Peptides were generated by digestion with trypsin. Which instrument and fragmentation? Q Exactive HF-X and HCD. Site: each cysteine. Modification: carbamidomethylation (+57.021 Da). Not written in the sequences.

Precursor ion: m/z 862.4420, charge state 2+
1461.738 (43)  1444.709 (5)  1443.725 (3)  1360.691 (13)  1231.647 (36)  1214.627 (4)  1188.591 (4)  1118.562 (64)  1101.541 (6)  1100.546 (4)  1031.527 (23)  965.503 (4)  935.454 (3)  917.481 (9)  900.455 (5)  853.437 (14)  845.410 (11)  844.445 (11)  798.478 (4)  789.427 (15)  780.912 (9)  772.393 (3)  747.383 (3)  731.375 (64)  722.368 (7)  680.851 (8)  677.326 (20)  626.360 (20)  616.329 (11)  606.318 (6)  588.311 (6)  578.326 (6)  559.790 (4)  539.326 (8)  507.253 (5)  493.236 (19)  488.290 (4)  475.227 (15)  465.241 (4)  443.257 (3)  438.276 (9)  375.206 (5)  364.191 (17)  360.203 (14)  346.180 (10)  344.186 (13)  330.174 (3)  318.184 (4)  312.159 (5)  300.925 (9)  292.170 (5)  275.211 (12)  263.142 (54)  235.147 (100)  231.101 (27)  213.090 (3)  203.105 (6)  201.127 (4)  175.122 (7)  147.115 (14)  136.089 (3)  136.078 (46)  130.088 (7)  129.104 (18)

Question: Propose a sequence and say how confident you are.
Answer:
1. YVTELSNQYSTYKK: high

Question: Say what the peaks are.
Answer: 147.12 is y1 +K; 275.21 is y2 +K; 438.28 is y3 +Y; 539.33 is y4 +T; 626.36 is y5 +S; 789.43 is y6 +Y; 917.48 is y7 +Q; 1031.53 is y8 +N; 1118.56 is y9 +S; 559.79 is y9^2; 1231.65 is y10 +L; 616.33 is y10^2; 1360.69 is y11 +E; 680.85 is y11^2; 1461.74 is y12 +T; 731.38 is y12^2; 780.91 is y13^2 +V; 263.14 is b2 +YV; 364.19 is b3 +T; 493.24 is b4 +E; 606.32 is b5 +L; 935.45 is b8 +SNQ; 129.10 is y1-18; 130.09 is y1-17; 772.39 is y6-17; 900.46 is y7-17; 1100.55 is y9-18; 1101.54 is y9-17; 1214.63 is y10-17; 1443.73 is y12-18; 1444.71 is y12-17; 722.37 is y12-18^2; 346.18 is b3-18; 475.23 is b4-18; 588.31 is b5-18; 235.15 is a2; 465.24 is a4; 578.33 is a5; 853.44 is precursor-18^2; 201.13 is internal VT; 203.11 is internal TE-28; 213.09 is internal TE-18; 231.10 is internal TE; 292.17 is internal YK; 344.19 is internal TEL; 443.26 is internal VTEL; 136.08 is immonium Y

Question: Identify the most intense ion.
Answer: That's a2 at m/z 235.147, in other words the first 2 residues (YV), charge 1+, minus CO.

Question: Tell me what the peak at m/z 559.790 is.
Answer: The ion y9^2 accounts for m/z 559.790: the last 9 residues (SNQYSTYKK), charge 2+.